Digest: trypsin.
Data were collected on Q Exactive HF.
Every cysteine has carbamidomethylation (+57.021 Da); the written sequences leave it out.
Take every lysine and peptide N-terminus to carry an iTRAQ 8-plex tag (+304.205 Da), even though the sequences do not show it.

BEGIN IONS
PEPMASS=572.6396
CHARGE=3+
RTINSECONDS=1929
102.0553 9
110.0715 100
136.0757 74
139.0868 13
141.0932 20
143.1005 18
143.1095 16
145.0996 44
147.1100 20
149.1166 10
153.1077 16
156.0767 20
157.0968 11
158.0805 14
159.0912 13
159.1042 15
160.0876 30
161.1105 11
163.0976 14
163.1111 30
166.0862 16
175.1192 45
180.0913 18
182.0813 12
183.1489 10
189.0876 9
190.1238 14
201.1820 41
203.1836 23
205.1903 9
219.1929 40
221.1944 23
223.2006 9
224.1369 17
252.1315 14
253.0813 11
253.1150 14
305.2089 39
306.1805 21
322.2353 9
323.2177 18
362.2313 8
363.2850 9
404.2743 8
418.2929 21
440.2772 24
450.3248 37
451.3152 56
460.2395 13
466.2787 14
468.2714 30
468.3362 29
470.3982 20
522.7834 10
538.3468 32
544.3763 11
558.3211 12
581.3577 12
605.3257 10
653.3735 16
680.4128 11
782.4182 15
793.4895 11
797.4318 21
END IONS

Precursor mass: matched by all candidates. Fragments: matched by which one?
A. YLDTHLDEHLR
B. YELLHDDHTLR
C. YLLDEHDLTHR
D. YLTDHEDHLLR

D

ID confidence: 0.99
Peak assignments:
- 110.07: imm H
- 136.08: imm Y
- 175.12: y_1
- 538.35: y_4
- 468.27: b_1
- 440.28: a_1
- 797.43: b_4
- 653.37: y_5
- 782.42: y_6
- 460.24: y_7++
- 581.36: b_2
- 102.06: imm E